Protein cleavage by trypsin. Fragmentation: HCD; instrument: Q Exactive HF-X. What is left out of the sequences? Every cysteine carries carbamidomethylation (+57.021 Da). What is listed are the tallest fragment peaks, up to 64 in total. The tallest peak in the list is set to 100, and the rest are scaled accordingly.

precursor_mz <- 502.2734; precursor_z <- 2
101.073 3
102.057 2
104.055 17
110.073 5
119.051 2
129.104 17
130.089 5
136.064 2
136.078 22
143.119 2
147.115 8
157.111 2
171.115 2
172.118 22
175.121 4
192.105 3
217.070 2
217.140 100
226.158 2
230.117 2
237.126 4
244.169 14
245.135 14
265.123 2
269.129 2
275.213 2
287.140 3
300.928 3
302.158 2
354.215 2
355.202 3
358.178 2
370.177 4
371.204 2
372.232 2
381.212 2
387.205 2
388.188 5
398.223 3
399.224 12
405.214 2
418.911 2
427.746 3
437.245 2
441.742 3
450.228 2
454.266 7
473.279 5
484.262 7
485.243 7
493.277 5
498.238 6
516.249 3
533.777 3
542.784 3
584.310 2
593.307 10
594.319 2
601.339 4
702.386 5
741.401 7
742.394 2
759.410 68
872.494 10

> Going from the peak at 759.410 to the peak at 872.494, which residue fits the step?
The observed gap, 113.084, agrees with the residue mass of leucine or isoleucine (L/I), 113.084.

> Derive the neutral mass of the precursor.
1002.532 Da = 2 × (m/z − 1.00728).

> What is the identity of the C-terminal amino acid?
Lysine, i.e. K.

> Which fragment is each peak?
- y(1) +K, 147.115
- y(2) +P, 244.169
- y(3) +Q, 372.232
- y(4) +T, 473.279
- y(5) +Q, 601.339
- y(6) +T, 702.386
- y(7) +G, 759.410
- y(8) +I, 872.494
- b(2) +MI, 245.135
- b(3) +G, 302.158
- y(1)-H2O, 129.104
- y(1)-NH3, 130.089
- y(2)-H2O, 226.158
- y(3)-NH3, 355.202
- y(5)-NH3, 584.310
- y(7)-H2O, 741.401
- y(7)-H2O++, 371.204
- y(8)-H2O++, 427.746
- a(2), 217.140
- internal IG-CO, 143.119
- internal IG, 171.115
- internal TQ, 230.117
- internal GTQ-H2O, 269.129
- internal GTQ, 287.140
- internal QTQ, 358.178
- internal GTQT, 388.188
- imm Q, 101.073
- imm M, 104.055

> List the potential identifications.
MIGTQTQPK
ID confidence: confident, 99%
Not ruled out: none close

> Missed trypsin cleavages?
Missed sites: 0.